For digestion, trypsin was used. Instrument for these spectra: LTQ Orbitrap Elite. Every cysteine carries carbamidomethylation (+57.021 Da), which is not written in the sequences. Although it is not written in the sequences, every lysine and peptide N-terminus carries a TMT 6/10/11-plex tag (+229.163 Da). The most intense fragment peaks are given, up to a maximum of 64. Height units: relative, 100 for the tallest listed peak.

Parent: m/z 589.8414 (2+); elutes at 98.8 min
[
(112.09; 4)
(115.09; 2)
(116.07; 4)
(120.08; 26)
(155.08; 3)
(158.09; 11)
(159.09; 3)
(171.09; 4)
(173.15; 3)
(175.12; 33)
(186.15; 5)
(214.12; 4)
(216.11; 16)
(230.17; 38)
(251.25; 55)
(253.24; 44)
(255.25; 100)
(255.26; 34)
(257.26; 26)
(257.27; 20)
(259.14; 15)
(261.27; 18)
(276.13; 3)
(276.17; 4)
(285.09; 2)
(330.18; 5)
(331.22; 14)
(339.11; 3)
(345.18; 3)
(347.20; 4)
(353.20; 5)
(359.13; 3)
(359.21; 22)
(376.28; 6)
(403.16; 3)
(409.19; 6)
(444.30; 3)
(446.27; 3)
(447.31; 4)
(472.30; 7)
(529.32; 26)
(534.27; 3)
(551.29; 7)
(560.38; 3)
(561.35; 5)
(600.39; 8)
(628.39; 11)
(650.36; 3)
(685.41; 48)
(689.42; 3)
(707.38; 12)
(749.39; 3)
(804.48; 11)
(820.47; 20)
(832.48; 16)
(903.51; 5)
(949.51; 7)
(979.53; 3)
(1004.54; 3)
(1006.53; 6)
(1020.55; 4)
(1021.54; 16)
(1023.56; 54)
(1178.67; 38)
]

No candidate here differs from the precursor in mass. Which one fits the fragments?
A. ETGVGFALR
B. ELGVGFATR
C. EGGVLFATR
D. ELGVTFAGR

B.

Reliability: very strong, 99%
Peaks accounted for: Imm-R-NH3 (112.09), Imm-F (120.08), y1-NH3 (158.09), y1 (175.12), GVG internal (214.12), tag ion (230.17), y2-NH3 (259.14), GFA internal (276.13), y2 (276.17), y3-NH3 (330.18), a1 (331.22), y3 (347.20), b1 (359.21), a2 (444.30), b2 (472.30), b3 (529.32), y5-NH3 (534.27), y5 (551.29), a4 (600.39), b4 (628.39), y6 (650.36), b5 (685.41), y7 (707.38), a6 (804.48), y8 (820.47), b6 (832.48), b7 (903.51), precursor (1178.67)